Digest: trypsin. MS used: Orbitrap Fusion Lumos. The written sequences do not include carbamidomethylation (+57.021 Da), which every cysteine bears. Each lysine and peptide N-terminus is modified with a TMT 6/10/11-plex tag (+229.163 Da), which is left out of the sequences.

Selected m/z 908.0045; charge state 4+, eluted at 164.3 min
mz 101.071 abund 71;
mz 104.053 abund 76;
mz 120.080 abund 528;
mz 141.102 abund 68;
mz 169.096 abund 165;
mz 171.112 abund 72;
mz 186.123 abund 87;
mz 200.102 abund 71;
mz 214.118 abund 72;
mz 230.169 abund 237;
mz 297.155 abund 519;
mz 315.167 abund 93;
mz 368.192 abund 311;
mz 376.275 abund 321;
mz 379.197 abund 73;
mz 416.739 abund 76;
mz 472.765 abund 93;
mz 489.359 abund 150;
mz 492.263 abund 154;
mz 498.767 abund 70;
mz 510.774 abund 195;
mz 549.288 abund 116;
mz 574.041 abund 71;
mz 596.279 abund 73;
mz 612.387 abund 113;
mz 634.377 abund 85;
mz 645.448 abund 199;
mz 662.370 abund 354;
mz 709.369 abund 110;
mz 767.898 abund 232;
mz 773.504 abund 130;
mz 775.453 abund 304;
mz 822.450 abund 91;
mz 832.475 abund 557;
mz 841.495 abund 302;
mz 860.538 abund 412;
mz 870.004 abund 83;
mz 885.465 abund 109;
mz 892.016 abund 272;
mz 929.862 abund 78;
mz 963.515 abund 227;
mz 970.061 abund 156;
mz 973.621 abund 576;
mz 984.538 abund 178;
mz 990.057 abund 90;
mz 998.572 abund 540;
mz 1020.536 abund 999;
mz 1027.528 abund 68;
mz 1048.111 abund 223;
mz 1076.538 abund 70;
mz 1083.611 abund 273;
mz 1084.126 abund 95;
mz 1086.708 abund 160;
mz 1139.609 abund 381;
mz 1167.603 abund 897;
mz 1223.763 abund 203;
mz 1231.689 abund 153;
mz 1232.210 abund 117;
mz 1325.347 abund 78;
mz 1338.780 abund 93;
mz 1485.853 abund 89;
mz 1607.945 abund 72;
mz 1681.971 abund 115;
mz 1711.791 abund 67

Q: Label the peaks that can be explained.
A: 376.275 is y1 +K; 489.359 is y2 +L; 645.448 is y4 +GV; 773.504 is y5 +Q; 860.538 is y6 +S; 973.621 is y7 +L; 1086.708 is y8 +I; 1223.763 is y9 +H; 612.387 is y9²⁺; 1338.780 is y10 +D; 1485.853 is y11 +F; 1681.971 is y13 +PV; 841.495 is y13²⁺; 892.016 is y14²⁺ +T; 970.061 is y16²⁺ +GV; 998.572 is y17²⁺ +G; 1048.111 is y18²⁺ +V; 1231.689 is y22²⁺; 492.263 is b2 +FD; 549.288 is b3 +G; 662.370 is b4 +I; 775.453 is b5 +L; 832.475 is b6 +G; 963.515 is b7 +M; 1020.536 is b8 +G; 1167.603 is b9 +F; 990.057 is y17-NH3²⁺; 634.377 is a4; 1139.609 is a9; 141.102 is int(PA-CO); 169.096 is int(PA); 171.112 is int(GI); 200.102 is int(AQ); 214.118 is int(VGG); 297.155 is int(PAQ); 315.167 is int(GGVT); 368.192 is int(PAQA); 596.279 is int(PVFDH); 709.369 is int(PVFDHI); 101.071 is imm. Q; 104.053 is imm. M; 120.080 is imm. F; 230.169 is whole tag

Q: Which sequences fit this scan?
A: FDGILGMGFPAQAVGGVTPVFDHILSQGVLK
Estimated confidence: very high, 99%
Could also be: none in contention

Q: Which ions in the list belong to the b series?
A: b2, b3, b4, b5, b6, b7, b8 and b9.